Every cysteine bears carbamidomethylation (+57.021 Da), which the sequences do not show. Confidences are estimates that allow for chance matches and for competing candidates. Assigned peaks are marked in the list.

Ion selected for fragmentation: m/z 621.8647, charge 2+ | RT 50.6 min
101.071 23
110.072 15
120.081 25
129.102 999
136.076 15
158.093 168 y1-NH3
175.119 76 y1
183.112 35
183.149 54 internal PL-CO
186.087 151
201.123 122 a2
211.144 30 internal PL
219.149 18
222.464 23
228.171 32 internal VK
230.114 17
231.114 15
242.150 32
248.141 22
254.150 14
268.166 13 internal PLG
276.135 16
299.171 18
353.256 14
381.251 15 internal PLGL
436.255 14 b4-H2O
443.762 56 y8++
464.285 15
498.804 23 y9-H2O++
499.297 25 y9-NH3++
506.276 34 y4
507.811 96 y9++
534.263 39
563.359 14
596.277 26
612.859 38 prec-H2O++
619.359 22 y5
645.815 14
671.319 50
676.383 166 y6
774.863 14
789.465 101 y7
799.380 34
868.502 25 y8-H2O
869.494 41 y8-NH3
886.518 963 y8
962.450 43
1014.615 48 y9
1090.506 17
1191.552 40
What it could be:
1) EVKPLGLTVMR (confidence 0.99)
Modified residues: none
Elemental formula: C55H99N15O15S
Matched intensity: 55%
Bonds covered: 7 of 10
Source protein: Phytanoyl-CoA dioxygenase, peroxisomal (PHYH, O14832)
Residues: 92-102
Protein's organism: Homo sapiens
Observed mass: 1241.715 Da

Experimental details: Species sampled: Homo sapiens. Sample details: material: liver tissue; method: LC-MS/MS, Q Exactive HF. The digest was prepared with trypsin. Fragment ions were generated by HCD.